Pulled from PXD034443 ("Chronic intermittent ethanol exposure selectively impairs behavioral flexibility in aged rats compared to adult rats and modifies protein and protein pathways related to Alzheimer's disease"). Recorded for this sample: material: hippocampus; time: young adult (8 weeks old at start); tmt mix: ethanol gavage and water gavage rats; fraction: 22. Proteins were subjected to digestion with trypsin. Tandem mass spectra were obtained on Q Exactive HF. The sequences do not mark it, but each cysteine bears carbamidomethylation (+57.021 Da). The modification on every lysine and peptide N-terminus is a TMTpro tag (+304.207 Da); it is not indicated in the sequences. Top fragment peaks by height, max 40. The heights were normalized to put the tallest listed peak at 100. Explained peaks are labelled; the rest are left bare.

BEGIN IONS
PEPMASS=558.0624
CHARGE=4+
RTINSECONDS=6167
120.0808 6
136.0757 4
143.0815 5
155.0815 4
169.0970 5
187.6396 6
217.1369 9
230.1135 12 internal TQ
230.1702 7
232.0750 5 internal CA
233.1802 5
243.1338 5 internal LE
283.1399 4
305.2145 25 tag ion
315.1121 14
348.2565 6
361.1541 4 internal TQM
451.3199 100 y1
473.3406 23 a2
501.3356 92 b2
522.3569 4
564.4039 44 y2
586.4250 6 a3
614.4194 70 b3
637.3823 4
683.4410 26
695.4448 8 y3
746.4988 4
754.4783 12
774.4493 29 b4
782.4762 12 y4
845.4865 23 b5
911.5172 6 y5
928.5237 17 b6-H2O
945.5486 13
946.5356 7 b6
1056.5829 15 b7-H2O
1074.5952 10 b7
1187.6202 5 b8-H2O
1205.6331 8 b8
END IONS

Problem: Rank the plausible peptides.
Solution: PVICATQMLESMIK - confident

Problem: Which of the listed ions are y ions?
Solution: y1, y2, y3, y4 and y5.